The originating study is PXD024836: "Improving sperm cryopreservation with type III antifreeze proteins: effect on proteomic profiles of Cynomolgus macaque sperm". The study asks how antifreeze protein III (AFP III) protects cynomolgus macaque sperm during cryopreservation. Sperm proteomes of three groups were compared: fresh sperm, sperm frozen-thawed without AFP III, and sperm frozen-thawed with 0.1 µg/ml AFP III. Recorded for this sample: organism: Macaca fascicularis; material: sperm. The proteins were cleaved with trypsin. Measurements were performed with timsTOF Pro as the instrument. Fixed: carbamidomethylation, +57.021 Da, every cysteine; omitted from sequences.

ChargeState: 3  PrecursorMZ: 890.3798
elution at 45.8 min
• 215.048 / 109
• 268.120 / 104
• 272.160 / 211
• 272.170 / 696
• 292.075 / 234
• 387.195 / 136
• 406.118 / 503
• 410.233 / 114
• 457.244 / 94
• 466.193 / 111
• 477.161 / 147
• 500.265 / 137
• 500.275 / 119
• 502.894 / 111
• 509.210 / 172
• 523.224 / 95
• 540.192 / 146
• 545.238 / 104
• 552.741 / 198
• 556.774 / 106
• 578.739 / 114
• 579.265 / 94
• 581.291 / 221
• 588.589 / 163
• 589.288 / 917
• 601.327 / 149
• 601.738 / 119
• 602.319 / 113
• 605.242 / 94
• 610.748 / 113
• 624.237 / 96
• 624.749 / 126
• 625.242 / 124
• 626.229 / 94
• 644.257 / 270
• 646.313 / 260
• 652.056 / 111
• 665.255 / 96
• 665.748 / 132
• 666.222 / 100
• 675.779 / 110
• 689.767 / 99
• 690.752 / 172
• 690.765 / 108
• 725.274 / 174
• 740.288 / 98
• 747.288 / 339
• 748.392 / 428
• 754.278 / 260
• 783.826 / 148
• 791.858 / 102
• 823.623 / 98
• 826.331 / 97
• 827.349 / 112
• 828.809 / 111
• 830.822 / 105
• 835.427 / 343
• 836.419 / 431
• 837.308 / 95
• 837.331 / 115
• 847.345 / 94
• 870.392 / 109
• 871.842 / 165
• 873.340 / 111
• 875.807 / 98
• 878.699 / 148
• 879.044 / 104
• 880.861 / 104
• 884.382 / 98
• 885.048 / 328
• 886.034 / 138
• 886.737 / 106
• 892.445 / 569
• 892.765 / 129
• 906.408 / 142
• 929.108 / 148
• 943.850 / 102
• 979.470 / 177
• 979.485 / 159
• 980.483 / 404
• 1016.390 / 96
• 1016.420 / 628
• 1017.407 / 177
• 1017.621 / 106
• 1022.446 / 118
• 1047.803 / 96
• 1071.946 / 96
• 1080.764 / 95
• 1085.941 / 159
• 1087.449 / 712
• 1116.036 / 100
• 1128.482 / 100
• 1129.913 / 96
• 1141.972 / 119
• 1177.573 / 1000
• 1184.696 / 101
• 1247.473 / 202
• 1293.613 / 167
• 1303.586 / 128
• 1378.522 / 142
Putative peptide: DVHNCQYVACMNPTSGSFTIDPR
Probability: 99%
Formula: C111H169N33O38S3 | Calculated mass: 2668.1468 Da | Error: -11.0 ppm | Intensity explained: 45% | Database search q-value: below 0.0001 | Observed mass: 2668.118 Da | Order taken from the database: D1-N4, Y7-V8, P13-T14, P22-R23
Fragment matches: y2 = 272.170, y3 = 387.195, int(CMN) = 406.118, b4 = 466.193, y4 = 500.275, int(HNCQ) = 540.192, y11 2+ = 589.288, y5 = 601.327, b10 2+ = 624.237, b5 = 626.229, y12 2+ = 646.313, b11 2+ = 689.767, y6 = 748.392, b6 = 754.278, y14 2+ = 791.858, y15 2+ = 827.349, y7 = 835.427, b14-NH3 2+ = 837.331, p-H2O 3+ = 884.382, y8 = 892.445, y9 = 979.485, b8 = 1016.420, y18 2+ = 1022.446, b9 = 1087.449, b20 2+ = 1141.972, y11 = 1177.573, b10 = 1247.473, b11 = 1378.522